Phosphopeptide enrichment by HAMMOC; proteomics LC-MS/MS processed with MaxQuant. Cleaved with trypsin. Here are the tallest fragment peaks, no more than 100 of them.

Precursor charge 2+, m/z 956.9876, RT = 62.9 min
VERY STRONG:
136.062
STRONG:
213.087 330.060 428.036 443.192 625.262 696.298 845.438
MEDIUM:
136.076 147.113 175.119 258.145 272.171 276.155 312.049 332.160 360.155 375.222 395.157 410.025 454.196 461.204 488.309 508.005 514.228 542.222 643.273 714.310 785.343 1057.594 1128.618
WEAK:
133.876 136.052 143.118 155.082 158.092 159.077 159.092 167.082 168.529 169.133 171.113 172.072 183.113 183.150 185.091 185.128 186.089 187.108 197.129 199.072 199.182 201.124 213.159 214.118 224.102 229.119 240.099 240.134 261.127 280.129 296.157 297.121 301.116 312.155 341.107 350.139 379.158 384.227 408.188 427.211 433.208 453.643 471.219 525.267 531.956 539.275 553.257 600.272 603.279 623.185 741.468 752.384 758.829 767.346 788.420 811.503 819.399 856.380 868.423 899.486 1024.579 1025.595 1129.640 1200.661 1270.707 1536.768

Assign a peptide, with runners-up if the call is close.
(pyro)-QAPDFTAAAVLGNGEIVEK, 0.99

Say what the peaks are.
[(147.113, "y1"), (276.155, "y2"), (375.222, "y3"), (488.309, "y4"), (788.420, "y7"), (845.438, "y8"), (1057.594, "y10"), (1128.618, "y11"), (1270.707, "y13"), (280.129, "b3"), (395.157, "b4"), (542.222, "b5"), (643.273, "b6"), (714.310, "b7"), (785.343, "b8"), (856.380, "b9"), (258.145, "y2-H2O"), (625.262, "b6-H2O"), (696.298, "b7-H2O"), (767.346, "b8-H2O"), (155.082, "a2"), (514.228, "a5"), (214.118, "AAA internal"), (301.116, "NGE internal"), (360.155, "PDF internal"), (384.227, "VLGN internal"), (461.204, "PDFT internal"), (603.279, "PDFTAA internal")]

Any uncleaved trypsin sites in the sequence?
No, none.

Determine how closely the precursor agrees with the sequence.
Referenced to the computed m/z of 956.9862, the error is +1.5 ppm.

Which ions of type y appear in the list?
y1, y2, y3, y4, y7, y8, y10, y11 and y13.

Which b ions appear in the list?
b3, b4, b5, b6, b7, b8 and b9.